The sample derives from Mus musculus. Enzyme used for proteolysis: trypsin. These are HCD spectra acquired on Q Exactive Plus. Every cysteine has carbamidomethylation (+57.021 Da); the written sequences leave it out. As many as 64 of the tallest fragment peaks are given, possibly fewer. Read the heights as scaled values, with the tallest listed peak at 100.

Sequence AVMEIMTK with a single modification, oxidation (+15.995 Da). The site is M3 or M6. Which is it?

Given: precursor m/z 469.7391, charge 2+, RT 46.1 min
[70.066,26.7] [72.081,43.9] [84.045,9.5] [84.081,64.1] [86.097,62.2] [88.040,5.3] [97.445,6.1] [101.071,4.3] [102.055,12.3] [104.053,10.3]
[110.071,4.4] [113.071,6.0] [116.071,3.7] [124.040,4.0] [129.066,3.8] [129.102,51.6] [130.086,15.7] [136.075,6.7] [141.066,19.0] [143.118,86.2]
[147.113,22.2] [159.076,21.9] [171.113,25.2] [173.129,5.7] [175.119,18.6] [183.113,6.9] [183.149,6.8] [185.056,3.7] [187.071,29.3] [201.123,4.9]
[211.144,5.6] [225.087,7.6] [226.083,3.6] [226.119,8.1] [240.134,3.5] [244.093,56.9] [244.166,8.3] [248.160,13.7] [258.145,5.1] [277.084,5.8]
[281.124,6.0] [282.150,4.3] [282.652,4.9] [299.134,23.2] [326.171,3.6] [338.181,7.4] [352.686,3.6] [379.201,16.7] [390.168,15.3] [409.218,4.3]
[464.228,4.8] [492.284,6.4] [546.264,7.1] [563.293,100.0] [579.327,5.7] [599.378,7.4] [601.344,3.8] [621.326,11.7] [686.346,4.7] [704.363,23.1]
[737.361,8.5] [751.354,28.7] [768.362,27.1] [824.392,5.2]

The peptide is AVM[Oxidation]EIMTK; the site is M3. ion(s): y3 at 379.201, y4 at 492.284 and y5 at 621.326 | fits: M3 | does not fit: M6.

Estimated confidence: 99%
Assigned peaks: 72.08 = Imm-V, 84.05 = Imm-E-H2O, 84.08 = Imm-K-NH3, 86.10 = Imm-L/I, 102.06 = Imm-E, 104.05 = Imm-M, 129.10 = y1-H2O, 130.09 = y1-NH3, 143.12 = a2, 147.11 = y1, 171.11 = b2, 248.16 = y2, 379.20 = y3, 390.17 = M[Oxidation]EI internal, 492.28 = y4, 621.33 = y5, 704.36 = y6-CH4SO, 768.36 = y6